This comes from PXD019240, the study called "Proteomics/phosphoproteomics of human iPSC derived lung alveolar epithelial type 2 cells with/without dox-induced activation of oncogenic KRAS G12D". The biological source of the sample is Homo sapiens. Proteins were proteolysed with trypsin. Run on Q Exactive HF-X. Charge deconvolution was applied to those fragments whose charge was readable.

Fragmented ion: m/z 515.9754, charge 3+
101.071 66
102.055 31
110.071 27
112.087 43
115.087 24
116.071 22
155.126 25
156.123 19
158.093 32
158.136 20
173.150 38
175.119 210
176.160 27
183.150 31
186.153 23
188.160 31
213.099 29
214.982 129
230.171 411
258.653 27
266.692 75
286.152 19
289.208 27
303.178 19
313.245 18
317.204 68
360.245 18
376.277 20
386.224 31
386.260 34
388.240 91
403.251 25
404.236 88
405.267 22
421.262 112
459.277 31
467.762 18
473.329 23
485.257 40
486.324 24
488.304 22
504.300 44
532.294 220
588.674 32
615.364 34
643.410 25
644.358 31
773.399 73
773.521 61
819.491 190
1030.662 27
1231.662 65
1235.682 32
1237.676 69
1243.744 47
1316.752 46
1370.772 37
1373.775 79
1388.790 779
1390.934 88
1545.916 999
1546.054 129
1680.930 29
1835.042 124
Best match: (+229.16)-SAQQELK(+229.16)QR
Probability correct: 90%
Modifications: a TMT 6/10/11-plex tag on the N-terminus and a TMT 6/10/11-plex tag on K7; Calculated mass: 1544.9040 Da; Bonds covered: 6 of 8; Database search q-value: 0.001; From protein: Small vasohibin-binding protein (SVBP, Q8N300); Organism: Homo sapiens; Measured neutral mass: 1544.904 Da
Fragment annotation: 101.07 Imm-Q, 102.06 Imm-E, 112.09 Imm-R-17, 158.09 y1-17, 175.12 y1, 230.17 intact tag, 286.15 y2-17, 289.21 a1, 303.18 y2, 317.20 b1, 360.25 a2, 388.24 b2, 488.30 a3, 615.36 y8^2, 643.41 y3-17, 644.36 b4, 773.40 b5, 773.52 y4, 1243.74 b7, 1545.92 p